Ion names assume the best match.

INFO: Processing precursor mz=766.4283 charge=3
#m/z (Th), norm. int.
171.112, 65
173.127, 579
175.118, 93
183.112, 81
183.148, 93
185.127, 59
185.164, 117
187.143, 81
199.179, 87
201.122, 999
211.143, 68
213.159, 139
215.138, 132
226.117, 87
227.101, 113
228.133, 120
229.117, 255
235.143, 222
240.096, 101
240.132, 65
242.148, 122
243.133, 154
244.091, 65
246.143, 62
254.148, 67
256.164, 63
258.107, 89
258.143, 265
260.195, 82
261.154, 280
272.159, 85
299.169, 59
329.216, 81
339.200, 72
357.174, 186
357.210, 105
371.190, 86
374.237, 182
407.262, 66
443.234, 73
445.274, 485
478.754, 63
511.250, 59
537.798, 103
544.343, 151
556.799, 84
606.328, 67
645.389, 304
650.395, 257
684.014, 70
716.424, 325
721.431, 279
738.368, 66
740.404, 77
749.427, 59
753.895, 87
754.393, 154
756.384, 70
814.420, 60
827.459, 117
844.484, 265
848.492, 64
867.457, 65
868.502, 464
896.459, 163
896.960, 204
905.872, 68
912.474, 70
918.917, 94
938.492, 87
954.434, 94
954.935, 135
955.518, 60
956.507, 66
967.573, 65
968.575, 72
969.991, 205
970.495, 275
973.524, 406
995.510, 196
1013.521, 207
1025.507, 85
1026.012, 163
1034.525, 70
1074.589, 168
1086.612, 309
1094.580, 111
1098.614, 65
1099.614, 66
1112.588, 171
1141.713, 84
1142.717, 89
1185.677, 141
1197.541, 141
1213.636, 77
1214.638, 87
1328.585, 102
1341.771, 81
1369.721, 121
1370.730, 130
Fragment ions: y2 +NK (261.154), y3 +L (374.237), y4 +A (445.274), y5 +V (544.343), y6 +T (645.389), y7 +A (716.424), y8 +Q (844.484), y9 +E (973.524), y10 +L (1086.612), y11 +V (1185.677), y13 +GV (1341.771), y22(2+) (1098.614), b2 +TV (201.122), b3 +G (258.143), b4 +V (357.210), b8 (814.420), b10 +AA (956.507), b11 +G (1013.521), b12 +V (1112.588), y8-NH3 (827.459), y9-H2O (955.518), y9-NH3(2+) (478.754), b2-H2O (183.112), b3-H2O (240.132), b4-H2O (339.200), b9-H2O (867.457), b10-H2O (938.492), b11-H2O (995.510), b12-H2O (1094.580), a2 (173.127), a4 (329.216), int VA (171.112), int AL (185.127), int VL-CO (185.164), int TI-CO (187.143), int VL (213.159), int TI (215.138), int LN (228.133), int ID (229.117), int EQ-H2O (240.096), int LE (243.133), int DQ (244.091), int ATV-H2O (254.148), int VGV (256.164), int EQ (258.107), int ATV (272.159), int ALN (299.169), int IDQ (357.174), int LEQ (371.190)
Candidate: TVGVTIDQAAGVVLEQATVALNK
Confidence: 99%
Monoisotopic mass: 2296.2638 Da; Cleavages seen: 17 of 22; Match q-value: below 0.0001; Protein match: Atlastin 3 (ATL3, A0A671UIP9); Position in protein: 476-498; Neutral mass: 2296.263 Da; Order taken from the database: T5-Q8, N22-K23

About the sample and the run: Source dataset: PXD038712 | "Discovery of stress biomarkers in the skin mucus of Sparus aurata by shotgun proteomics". Species sampled: Sparus aurata. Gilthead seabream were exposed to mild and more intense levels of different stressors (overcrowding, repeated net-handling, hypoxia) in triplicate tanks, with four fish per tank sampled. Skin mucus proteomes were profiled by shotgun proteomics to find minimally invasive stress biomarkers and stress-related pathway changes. The sample: material: skin mucus; treatment: hypoxia. Proteins were subjected to digestion with trypsin. Spectra from Q Exactive.